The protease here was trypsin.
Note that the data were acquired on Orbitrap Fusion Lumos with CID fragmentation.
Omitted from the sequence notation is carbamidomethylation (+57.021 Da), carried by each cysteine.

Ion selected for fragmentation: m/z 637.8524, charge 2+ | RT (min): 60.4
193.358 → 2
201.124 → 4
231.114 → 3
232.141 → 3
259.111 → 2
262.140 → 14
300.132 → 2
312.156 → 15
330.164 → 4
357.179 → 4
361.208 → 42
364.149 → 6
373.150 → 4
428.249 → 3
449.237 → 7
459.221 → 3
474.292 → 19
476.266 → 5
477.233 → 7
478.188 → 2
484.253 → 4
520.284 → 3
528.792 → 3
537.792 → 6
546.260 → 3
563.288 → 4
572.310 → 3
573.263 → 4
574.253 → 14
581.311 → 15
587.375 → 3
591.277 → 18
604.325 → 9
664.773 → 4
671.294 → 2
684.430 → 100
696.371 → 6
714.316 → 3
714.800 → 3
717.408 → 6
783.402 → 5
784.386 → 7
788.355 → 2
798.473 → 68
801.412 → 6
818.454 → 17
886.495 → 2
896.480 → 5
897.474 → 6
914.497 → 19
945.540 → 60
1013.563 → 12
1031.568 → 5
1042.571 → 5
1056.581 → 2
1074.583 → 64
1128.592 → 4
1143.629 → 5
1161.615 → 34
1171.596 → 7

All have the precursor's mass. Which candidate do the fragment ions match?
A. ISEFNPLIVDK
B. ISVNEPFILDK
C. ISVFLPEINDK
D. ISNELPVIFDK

Candidate A. Totals of matched b and y ions: 19 for A, 8 for B, 8 for C and 8 for D.

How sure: 99%
Fragment annotation: {"y6": 684.430, "y7": 798.473, "y9": 1074.583, "y8": 945.540, "y3": 361.208, "y10": 1161.615, "y4": 474.292, "b8": 914.497, "b5": 591.277, "b3-H2O": 312.156, "y10^2": 581.311, "y2": 262.140, "b5-NH3": 574.253, "b9": 1013.563, "b4": 477.233, "b7-NH3": 784.386, "a4": 449.237, "internal SEF": 364.149, "b8-NH3": 897.474, "y9^2": 537.792, "b7": 801.412, "b8-H2O": 896.480, "b7-H2O": 783.402, "b2": 201.124, "b3": 330.164, "b10": 1128.592, "b5-H2O": 573.263, "y5": 587.375, "y9-H2O^2": 528.792, "y10-H2O^2": 572.310, "b4-H2O": 459.221, "y9-H2O": 1056.581}